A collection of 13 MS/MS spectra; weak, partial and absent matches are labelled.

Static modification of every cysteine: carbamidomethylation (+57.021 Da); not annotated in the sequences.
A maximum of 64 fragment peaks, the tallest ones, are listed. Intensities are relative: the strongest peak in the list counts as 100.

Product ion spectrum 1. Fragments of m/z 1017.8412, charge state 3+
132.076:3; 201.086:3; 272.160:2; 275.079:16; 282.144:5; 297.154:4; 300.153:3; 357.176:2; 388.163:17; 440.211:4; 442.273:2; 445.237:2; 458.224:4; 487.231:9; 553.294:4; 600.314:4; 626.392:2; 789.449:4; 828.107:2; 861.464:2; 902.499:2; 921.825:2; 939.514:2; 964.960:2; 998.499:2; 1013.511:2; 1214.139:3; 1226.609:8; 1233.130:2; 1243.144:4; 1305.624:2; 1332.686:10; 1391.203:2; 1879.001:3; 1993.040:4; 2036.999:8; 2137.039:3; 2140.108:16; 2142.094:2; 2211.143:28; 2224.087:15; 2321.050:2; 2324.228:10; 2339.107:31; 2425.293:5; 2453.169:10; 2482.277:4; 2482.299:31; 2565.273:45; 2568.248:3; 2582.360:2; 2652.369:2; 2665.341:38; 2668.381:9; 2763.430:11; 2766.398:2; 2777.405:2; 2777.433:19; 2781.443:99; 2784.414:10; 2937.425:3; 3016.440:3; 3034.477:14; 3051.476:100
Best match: NCIVLIDSTPYRQWYESHYALPLGR - 0.90
Modified residues: only the fixed ones | Stretches of unproven order: T9-H18, A20-L21, P22-R25
Labelled peaks: {"275.079": "b(2)", "388.163": "b(3)", "442.273": "y(4)", "487.231": "b(4)", "600.314": "b(5)", "626.392": "y(6)", "789.449": "y(7)", "998.499": "b(9)-H2O", "1226.609": "y(20)^2", "1305.624": "b(21)^2", "1332.686": "y(22)^2", "2137.039": "y(17)", "2224.087": "y(18)", "2339.107": "y(19)", "2565.273": "y(21)", "2777.433": "y(23)", "2937.425": "y(24)"}

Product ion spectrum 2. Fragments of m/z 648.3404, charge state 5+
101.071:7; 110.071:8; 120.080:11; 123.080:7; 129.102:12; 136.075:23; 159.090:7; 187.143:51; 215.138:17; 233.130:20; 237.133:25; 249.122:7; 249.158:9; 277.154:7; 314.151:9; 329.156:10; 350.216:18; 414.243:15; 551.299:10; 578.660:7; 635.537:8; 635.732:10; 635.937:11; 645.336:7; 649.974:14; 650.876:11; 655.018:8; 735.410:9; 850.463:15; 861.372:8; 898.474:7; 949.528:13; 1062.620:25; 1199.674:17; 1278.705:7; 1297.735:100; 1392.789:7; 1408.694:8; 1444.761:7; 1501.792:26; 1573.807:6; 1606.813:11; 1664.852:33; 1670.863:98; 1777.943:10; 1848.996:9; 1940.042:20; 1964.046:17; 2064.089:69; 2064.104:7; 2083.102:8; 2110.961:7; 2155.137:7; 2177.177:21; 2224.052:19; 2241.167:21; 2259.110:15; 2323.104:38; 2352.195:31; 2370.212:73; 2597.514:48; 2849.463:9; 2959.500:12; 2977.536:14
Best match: M[Oxidation]IQDGKGDVTITNDGATILKQMQVLHPAAR - 0.90
Modified residues: oxidation on M1 | Stretches of unproven order: M1-I2, D4-K6, G7-D8, V9-T10, G15-L19, K20-L25, P27-R30
Labelled peaks: {"101.071": "Imm-Q", "110.071": "Imm-H", "233.130": "a(2)", "414.243": "y(4)", "551.299": "y(5)", "578.660": "y(16)^3", "635.537": "precursor-CH4SO^5", "635.732": "precursor-CH4SO^5 M+1", "635.937": "precursor-CH4SO^5 M+2", "655.018": "y(18)^3", "850.463": "y(24)^3", "861.372": "b(8)", "1278.705": "y(11)", "1848.996": "y(17)", "2064.104": "y(19)", "2177.177": "y(20)", "2849.463": "y(27)", "2959.500": "y(28)-H2O", "2977.536": "y(28)"}

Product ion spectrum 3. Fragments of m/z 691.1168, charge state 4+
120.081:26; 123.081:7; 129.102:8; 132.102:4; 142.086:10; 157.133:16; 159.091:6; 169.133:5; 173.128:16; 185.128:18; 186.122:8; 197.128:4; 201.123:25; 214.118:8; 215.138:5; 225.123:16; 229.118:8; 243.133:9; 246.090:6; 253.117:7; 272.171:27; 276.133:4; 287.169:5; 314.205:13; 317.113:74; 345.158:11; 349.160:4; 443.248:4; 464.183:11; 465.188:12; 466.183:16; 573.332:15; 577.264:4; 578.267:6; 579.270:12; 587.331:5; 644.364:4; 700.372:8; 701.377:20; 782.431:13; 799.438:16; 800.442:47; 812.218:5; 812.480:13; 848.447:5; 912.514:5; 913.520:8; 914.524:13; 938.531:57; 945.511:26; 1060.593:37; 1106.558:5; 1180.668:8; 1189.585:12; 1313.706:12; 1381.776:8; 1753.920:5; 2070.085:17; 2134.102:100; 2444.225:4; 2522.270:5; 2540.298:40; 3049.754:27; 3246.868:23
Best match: LAVNMVPFPRLHFFM[Oxidation]PGFAPLTSR - 0.85
Modified residues: oxidation on M15 | Stretches of unproven order: L1-A2, V3-V6, P7-M15, G17-F18, P20-R24
Labelled peaks: {"120.081": "Imm-F", "157.133": "a(2)", "185.128": "b(2)", "276.133": "int. GFA", "287.169": "y(5)^2", "345.158": "int. VNM", "573.332": "y(5)", "644.364": "y(6)", "848.447": "y(8)", "945.511": "y(9)", "2070.085": "y(18)-CH4SO", "2134.102": "y(18)"}

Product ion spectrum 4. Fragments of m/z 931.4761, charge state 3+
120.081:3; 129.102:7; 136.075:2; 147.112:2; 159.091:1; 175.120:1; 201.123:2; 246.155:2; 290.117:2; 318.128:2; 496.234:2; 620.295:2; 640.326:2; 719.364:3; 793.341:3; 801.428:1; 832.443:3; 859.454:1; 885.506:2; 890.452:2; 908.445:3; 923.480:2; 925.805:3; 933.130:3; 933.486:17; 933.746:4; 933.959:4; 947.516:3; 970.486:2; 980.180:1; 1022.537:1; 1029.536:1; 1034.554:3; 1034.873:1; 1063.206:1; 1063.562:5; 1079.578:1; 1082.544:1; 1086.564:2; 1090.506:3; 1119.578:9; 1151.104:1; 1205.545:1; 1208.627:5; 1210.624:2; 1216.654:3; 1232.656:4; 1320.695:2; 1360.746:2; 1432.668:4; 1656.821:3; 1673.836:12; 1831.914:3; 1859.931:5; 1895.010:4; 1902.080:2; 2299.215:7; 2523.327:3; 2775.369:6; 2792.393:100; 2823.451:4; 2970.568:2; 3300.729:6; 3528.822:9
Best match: RNQSFCPTVNLDKLWTLVSEQTR - 0.99
Modified residues: only the fixed ones | Stretches of unproven order: R1-C6, P7-T8, N10-D12, S19-T22
Labelled peaks: {"120.081": "Imm-F", "159.091": "Imm-W", "175.120": "y(1)", "496.234": "b(8)^2", "620.295": "y(5)", "640.326": "int. PTVNLD", "719.364": "y(6)", "793.341": "b(6)", "832.443": "y(7)", "925.805": "precursor-NH3^3", "933.486": "y(8)", "1090.506": "b(9)", "1119.578": "y(9)", "1232.656": "y(10)", "1360.746": "y(11)", "1432.668": "b(12)", "1656.821": "b(14)-NH3", "1673.836": "b(14)", "1831.914": "a(15)", "1859.931": "b(15)", "2792.393": "precursor"}

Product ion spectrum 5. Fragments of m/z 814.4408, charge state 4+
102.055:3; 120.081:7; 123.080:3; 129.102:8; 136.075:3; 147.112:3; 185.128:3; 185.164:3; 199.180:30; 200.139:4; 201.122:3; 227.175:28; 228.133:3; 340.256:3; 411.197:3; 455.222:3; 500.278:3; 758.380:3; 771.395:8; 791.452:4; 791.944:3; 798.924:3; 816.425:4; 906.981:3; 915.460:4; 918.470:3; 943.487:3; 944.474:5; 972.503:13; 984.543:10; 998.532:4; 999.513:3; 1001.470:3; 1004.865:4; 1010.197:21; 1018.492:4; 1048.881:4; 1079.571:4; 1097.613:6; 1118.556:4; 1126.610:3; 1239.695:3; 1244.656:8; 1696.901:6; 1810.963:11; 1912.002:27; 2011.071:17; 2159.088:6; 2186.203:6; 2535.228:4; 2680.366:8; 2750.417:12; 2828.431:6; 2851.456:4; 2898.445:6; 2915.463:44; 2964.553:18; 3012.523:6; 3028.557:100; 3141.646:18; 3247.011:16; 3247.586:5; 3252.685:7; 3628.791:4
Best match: ILLSSGRDAALM[Oxidation]VTNDGATILKNIGVDNPAAK - 0.99
Modified residues: oxidation on M12 | Stretches of unproven order: S5-A10, G17-I20, N23-I24, G25-D27, N28-A31
Labelled peaks: {"129.102": "y(1)-H2O", "147.112": "y(1)", "185.128": "int. AL", "199.180": "a(2)", "200.139": "y(2)-H2O", "201.122": "y(2)-NH3", "227.175": "b(2)", "228.133": "int. NI", "340.256": "b(3)", "500.278": "y(5)", "771.395": "y(8)", "791.452": "y(16)^2", "943.487": "y(28)^3", "972.503": "y(29)^3", "984.543": "b(10)", "998.532": "y(10)", "999.513": "b(20)-H2O^2", "1010.197": "y(30)^3", "1079.571": "y(21)^2", "1097.613": "b(11)", "1126.610": "y(11)", "1239.695": "y(12)", "1244.656": "b(12)", "1696.901": "y(17)", "1810.963": "y(18)", "1912.002": "y(19)", "2011.071": "y(20)", "2828.431": "y(28)", "2851.456": "b(28)-H2O", "2898.445": "y(29)-NH3", "2915.463": "y(29)", "2964.553": "y(30)-CH4SO", "3028.557": "y(30)", "3141.646": "y(31)"}

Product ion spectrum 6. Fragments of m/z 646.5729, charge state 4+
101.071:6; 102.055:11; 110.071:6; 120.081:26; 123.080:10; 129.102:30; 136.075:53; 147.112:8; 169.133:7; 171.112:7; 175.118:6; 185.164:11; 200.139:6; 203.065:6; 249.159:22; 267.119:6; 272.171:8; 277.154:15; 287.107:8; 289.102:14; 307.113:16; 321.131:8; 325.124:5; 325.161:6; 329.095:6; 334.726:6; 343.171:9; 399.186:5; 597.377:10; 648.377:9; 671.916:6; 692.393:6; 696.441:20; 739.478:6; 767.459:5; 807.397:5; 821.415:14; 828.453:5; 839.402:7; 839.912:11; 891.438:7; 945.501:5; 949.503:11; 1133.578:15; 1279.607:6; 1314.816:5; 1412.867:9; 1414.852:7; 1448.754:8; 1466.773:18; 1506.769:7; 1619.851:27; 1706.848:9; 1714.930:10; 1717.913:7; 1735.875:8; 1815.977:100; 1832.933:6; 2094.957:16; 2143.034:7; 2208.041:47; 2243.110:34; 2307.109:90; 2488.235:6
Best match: YLVLDEADRM[Oxidation]LDMGFEPQIRR - 0.80 / YLVLDEADRMLDM[Oxidation]GFEPQIRR - 0.10
Labelled peaks, taking the likeliest candidate: {"101.071": "Imm-Q", "102.055": "Imm-E", "120.081": "Imm-F", "136.075": "Imm-Y", "175.118": "y(1)", "249.159": "a(2)", "277.154": "b(2)", "343.171": "int. ADR", "807.397": "y(20)^3", "1133.578": "y(9)", "2094.957": "y(17)", "2208.041": "y(18)", "2243.110": "y(19)-CH4SO", "2307.109": "y(19)"}

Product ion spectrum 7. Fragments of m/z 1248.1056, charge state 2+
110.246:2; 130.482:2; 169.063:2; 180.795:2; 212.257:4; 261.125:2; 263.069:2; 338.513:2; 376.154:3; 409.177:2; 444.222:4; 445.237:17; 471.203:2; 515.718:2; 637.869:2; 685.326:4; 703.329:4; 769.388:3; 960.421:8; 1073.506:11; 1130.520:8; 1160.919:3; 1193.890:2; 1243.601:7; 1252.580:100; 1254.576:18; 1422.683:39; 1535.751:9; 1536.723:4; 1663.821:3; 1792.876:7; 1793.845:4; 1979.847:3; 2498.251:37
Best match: LM[Oxidation]DLDVEQLGIPEQEYSCVIK - 0.90
Modified residues: oxidation on M2 | Stretches of unproven order: L1-M2, L4-V6, P12-E15, Y16-K21
Labelled peaks: {"261.125": "b(2)", "263.069": "int. M[Oxidation]D", "376.154": "b(3)", "685.326": "b(6)-H2O", "703.329": "b(6)", "769.388": "y(6)", "960.421": "b(8)", "1073.506": "b(9)", "1130.520": "b(10)", "1243.601": "b(11)", "1252.580": "y(10)", "1422.683": "y(12)", "1535.751": "y(13)", "1663.821": "y(14)", "1792.876": "y(15)"}

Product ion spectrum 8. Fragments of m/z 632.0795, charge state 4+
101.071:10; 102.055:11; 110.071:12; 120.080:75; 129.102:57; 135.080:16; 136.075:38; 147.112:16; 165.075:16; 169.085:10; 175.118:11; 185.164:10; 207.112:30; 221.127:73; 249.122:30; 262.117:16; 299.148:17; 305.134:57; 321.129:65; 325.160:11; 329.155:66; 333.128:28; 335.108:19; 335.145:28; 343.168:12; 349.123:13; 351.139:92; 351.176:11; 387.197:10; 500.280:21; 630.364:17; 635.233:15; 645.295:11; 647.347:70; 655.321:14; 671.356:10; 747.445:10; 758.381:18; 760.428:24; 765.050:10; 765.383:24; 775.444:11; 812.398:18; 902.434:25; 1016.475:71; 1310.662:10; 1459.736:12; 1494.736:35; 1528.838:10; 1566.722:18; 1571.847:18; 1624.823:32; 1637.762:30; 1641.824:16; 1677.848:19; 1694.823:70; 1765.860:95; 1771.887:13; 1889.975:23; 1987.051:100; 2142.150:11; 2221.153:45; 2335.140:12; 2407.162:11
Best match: RTELFIAAEGIHTGQFVYCGKK - 0.99
Modified residues: only the fixed ones | Stretches of unproven order: R1-E3, G10-Q15, Y18-K21
Labelled peaks: {"101.071": "Imm-Q", "102.055": "Imm-E", "110.071": "Imm-H", "120.080": "Imm-F", "129.102": "y(1)-H2O", "136.075": "Imm-Y", "147.112": "y(1)", "387.197": "b(3)", "500.280": "b(4)", "647.347": "b(5)", "655.321": "y(5)", "760.428": "b(6)", "812.398": "y(14)^2", "1494.736": "y(13)", "1624.823": "b(15)", "1694.823": "y(15)", "1765.860": "y(16)", "1771.887": "b(16)"}

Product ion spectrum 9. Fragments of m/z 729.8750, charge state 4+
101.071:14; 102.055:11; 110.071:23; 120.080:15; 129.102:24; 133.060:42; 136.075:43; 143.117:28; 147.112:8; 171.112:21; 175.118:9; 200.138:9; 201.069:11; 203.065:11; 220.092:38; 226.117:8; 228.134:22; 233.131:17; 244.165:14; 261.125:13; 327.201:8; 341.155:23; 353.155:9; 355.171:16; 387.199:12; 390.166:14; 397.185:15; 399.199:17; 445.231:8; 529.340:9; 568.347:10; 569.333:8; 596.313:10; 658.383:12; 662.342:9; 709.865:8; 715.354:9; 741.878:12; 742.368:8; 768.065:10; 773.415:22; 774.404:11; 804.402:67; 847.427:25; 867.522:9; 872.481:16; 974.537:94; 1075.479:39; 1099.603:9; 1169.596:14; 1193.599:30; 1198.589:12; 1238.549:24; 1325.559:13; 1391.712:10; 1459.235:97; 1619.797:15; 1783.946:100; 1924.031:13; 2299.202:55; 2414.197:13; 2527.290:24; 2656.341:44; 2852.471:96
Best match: M[Oxidation]LEIDPQKVNIHGGAVSLGHPIGM[Oxidation]SGAR - 0.90
Modified residues: oxidation on M1 and oxidation on M24 | Stretches of unproven order: M1-L2, P6-H12, G13-A15, S17-H20, P21-M24, S25-A27
Labelled peaks: {"101.071": "Imm-Q", "102.055": "Imm-E", "110.071": "Imm-H", "175.118": "y(1)", "228.134": "int. GAV", "233.131": "a(2)", "261.125": "b(2)", "327.201": "int. VNI", "390.166": "b(3)", "741.878": "y(16)^2", "804.402": "y(8)", "1198.589": "y(12)", "1619.797": "b(15)", "2299.202": "y(23)", "2414.197": "y(24)", "2527.290": "b(24)", "2656.341": "y(26)"}

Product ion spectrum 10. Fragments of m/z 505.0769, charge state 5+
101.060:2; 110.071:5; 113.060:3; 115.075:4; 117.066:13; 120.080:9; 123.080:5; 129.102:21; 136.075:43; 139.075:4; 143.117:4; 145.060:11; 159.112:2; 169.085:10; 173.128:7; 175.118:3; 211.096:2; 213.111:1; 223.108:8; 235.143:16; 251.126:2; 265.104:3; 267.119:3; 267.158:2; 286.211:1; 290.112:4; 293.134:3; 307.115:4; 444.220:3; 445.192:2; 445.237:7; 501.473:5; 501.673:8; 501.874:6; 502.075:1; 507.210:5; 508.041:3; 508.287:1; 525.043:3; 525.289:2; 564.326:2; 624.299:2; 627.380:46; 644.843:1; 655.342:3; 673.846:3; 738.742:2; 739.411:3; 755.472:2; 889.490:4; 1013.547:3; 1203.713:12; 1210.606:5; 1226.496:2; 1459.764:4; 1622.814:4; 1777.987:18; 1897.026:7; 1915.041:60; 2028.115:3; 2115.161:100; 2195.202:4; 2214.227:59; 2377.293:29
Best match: GSYVSIHSSGFRDFLLKPELLR - 0.90
Modified residues: none | Stretches of unproven order: G1-S2, S9-L16, P18-L21
Labelled peaks: {"110.071": "Imm-H", "117.066": "a(2)", "120.080": "Imm-F", "136.075": "Imm-Y", "145.060": "b(2)", "175.118": "y(1)", "290.112": "b(3)-H2O", "501.473": "precursor-H2O^5", "501.673": "precursor-NH3^5", "501.874": "precursor-NH3^5 M+1", "502.075": "precursor-NH3^5 M+2", "564.326": "y(14)^3", "627.380": "y(5)", "738.742": "y(19)^3", "755.472": "y(6)", "889.490": "y(15)^2", "1777.987": "y(15)", "1897.026": "y(16)-H2O", "1915.041": "y(16)", "2028.115": "y(17)", "2115.161": "y(18)", "2214.227": "y(19)", "2377.293": "y(20)"}

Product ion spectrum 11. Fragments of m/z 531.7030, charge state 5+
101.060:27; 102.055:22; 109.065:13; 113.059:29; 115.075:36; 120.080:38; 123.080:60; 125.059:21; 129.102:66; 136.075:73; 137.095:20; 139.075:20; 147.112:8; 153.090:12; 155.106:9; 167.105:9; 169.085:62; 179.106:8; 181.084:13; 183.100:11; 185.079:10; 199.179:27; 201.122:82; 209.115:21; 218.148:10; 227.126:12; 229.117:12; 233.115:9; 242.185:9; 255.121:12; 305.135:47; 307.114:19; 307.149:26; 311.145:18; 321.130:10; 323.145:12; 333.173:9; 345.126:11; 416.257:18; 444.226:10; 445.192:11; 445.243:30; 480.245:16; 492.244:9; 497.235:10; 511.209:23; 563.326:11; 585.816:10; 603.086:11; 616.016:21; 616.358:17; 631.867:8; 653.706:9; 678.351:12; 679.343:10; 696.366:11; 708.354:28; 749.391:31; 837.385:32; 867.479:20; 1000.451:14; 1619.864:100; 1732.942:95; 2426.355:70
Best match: DLKPQNLLIDDKGTIKLADFGLAR - 0.90
Modified residues: none | Stretches of unproven order: D1-L2, P4-N6, D10-L17, G21-R24
Labelled peaks: {"120.080": "Imm-F", "179.106": "b(3)^2", "201.122": "a(2)", "229.117": "b(2)", "416.257": "y(4)", "563.326": "y(5)", "616.016": "y(17)^3", "653.706": "y(18)^3", "678.351": "y(6)", "679.343": "b(6)-NH3", "696.366": "b(6)", "749.391": "y(7)", "1619.864": "y(15)", "1732.942": "y(16)", "2426.355": "y(22)"}

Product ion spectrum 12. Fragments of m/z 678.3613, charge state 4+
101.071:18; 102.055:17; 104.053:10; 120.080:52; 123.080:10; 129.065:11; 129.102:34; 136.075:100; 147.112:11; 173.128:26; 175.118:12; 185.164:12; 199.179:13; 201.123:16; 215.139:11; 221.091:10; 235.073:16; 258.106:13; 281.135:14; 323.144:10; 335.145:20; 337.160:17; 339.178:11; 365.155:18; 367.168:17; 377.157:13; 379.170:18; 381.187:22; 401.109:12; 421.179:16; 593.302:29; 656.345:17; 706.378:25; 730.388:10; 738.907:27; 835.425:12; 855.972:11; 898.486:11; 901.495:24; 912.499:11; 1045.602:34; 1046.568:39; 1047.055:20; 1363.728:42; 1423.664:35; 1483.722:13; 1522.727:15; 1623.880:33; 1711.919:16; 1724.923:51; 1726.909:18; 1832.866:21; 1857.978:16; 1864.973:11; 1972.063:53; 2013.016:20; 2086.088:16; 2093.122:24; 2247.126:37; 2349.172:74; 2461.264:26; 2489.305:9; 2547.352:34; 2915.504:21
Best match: YGGELVPHFPAWVKVEPAIDTSGIK - 0.90
Modified residues: none | Stretches of unproven order: G3-V6, P7-F9, P10-E16, P17-I24
Labelled peaks: {"102.055": "Imm-E", "120.080": "Imm-F", "129.102": "y(1)-H2O", "136.075": "Imm-Y", "147.112": "y(1)", "221.091": "b(2)", "855.972": "y(16)^2", "901.495": "y(9)", "1046.568": "y(19)^2", "2547.352": "y(24)"}

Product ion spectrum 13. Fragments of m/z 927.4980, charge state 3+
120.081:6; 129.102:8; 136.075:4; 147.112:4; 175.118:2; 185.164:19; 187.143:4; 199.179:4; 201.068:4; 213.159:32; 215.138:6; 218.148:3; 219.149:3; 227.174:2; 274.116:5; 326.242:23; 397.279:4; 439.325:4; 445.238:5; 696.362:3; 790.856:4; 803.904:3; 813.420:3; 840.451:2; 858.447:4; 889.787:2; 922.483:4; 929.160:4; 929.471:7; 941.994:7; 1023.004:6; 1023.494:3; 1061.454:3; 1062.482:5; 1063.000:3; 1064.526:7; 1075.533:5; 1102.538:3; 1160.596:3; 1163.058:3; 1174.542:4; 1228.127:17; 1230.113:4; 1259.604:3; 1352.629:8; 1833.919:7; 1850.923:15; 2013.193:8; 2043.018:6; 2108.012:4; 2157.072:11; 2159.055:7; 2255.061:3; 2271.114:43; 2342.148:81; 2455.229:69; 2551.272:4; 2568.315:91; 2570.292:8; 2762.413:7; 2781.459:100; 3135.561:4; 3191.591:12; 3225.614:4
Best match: LVILANNCPALRKSEIEYYAMLAK - 0.90
Modified residues: only the fixed ones | Stretches of unproven order: L1-V2, P9-L22
Labelled peaks: {"129.102": "y(1)-H2O", "136.075": "Imm-Y", "147.112": "y(1)", "185.164": "a(2)", "199.179": "int. IL-CO", "213.159": "b(2)", "218.148": "y(2)", "227.174": "int. IL", "326.242": "b(3)", "397.279": "int. VILA", "439.325": "b(4)", "941.994": "y(16)^2", "1163.058": "y(20)-NH3^2", "1228.127": "y(21)^2", "2043.018": "y(17)", "2157.072": "y(18)", "2271.114": "y(19)", "2342.148": "y(20)", "2455.229": "y(21)", "2551.272": "y(22)-NH3", "2568.315": "y(22)"}

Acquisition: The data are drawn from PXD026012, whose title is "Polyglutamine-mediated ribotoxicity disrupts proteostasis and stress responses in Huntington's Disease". Organisms in this study: Homo sapiens and Mus musculus. The sample was digested using trypsin. Processing: isotope clusters collapsed and converted to charge 1; other peaks left as measured.